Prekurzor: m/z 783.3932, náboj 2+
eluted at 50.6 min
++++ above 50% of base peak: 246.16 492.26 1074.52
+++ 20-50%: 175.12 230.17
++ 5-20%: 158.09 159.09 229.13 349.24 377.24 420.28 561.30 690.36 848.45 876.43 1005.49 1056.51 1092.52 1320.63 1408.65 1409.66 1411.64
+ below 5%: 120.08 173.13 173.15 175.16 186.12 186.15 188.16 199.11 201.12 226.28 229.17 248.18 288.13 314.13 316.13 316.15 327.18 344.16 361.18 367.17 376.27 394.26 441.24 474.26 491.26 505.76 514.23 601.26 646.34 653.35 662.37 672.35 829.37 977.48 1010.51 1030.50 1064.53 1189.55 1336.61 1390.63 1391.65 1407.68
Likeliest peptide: (tmt)-FDPTWESLDAR, 0.99
Backbone bonds with an ion: 8 of 10
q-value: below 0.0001
Protein match: Plasma alpha-L-fucosidase (FUCA2, Q9BTY2)
Residues: 34-44
Organism: Homo sapiens
Precursor neutral mass: 1564.772 Da
Peaks accounted for:
175.12	y1
246.16	y2
361.18	y3
474.26	y4
561.30	y5
1074.52	y9
1189.55	y10
377.24	b1
492.26	b2
690.36	b4
1005.49	b6
1092.52	b7
1320.63	b9
1391.65	b10
158.09	y1-NH3
229.13	y2-NH3
344.16	y3-NH3
1056.51	y9-H2O
672.35	b4-H2O
349.24	a1
662.37	a4
977.48	a6
173.13	SL-CO internal
199.11	PT internal
201.12	SL internal
288.13	TW internal
314.13	DPT internal
316.13	WE internal
514.23	PTWE internal
601.26	PTWES internal
120.08	imm F
159.09	imm W
230.17	whole tag

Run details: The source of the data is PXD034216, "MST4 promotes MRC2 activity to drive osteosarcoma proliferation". Taxon: Homo sapiens. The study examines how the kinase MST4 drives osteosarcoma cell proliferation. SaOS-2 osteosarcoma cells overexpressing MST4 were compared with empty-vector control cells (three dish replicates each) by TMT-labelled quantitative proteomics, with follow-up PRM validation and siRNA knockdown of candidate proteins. enzyme=trypsin. Instrument used: Orbitrap Fusion. Fragmentation used: HCD.